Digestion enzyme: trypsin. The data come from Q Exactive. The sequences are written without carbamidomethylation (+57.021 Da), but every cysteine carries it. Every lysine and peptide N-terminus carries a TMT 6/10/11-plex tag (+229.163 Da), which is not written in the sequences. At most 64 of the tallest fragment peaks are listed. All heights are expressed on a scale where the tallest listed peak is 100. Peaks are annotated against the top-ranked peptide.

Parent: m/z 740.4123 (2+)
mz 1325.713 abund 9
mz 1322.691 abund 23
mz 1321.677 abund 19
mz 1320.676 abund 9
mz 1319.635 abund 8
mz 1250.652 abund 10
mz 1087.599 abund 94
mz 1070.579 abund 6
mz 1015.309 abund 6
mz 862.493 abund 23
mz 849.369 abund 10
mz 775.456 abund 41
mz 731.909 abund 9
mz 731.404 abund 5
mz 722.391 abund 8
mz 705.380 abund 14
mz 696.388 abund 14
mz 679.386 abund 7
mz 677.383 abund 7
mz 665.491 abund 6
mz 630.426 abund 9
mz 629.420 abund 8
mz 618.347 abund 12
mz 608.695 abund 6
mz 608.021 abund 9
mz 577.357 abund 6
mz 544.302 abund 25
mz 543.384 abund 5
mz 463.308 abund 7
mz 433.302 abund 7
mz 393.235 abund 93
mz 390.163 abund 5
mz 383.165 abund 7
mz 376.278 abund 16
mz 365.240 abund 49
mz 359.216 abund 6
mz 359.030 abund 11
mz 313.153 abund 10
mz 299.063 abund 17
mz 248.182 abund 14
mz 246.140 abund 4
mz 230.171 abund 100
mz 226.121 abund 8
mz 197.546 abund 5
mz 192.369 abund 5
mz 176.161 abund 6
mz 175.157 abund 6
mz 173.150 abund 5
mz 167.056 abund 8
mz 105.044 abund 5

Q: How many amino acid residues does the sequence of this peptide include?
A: 9 amino acid residues.

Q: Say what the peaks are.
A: [(226.121, "int PQ"), (230.171, "cleaved tag"), (313.153, "int PQS"), (365.240, "a1"), (376.278, "y1"), (393.235, "b1"), (463.308, "y2"), (544.302, "y8^2"), (577.357, "y3"), (618.347, "b3"), (677.383, "a4"), (705.380, "b4"), (731.909, "parent-NH3^2"), (775.456, "y5"), (862.493, "y6"), (1070.579, "y8-NH3"), (1087.599, "y8")]

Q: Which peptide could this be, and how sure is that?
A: YPQSPTNSK (secure, 99%)